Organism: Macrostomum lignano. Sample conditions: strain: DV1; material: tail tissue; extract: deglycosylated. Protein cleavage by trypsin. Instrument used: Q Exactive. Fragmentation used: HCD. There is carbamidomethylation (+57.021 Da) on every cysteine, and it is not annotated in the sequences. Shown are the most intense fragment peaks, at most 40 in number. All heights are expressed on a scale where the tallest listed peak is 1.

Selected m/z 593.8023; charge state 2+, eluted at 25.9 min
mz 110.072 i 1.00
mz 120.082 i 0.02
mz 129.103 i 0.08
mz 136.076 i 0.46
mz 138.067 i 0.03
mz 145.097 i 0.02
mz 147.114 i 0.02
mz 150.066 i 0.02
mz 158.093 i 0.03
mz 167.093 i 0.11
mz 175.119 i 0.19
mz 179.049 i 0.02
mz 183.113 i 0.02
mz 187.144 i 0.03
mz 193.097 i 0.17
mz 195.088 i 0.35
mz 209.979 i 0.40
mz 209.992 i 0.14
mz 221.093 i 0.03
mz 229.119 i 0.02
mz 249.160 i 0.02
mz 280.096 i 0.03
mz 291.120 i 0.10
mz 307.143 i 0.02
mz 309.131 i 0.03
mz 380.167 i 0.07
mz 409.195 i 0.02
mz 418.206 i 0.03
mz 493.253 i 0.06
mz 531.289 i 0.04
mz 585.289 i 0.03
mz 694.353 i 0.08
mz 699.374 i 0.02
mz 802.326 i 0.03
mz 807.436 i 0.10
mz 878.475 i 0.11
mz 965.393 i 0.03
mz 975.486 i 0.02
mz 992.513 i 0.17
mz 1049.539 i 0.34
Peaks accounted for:
- 175.12: y1
- 418.21: y3
- 531.29: y4
- 694.35: y5
- 807.44: y6
- 878.48: y7
- 992.51: y8
- 1049.54: y9
- 195.09: b2
- 309.13: b3
- 380.17: b4
- 493.25: b5
- 158.09: y1-NH3
- 975.49: y8-NH3
- 291.12: b3-H2O
- 167.09: a2
- 585.29: p-NH3^2+
- 110.07: imm. H
- 136.08: imm. Y
Candidate: HGNALYLNER - near certain, 99%
Chemical formula: C51H79N17O16; Intensity explained: 73%; Bond coverage: 8 of 9; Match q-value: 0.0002; Neutral mass: 1185.590 Da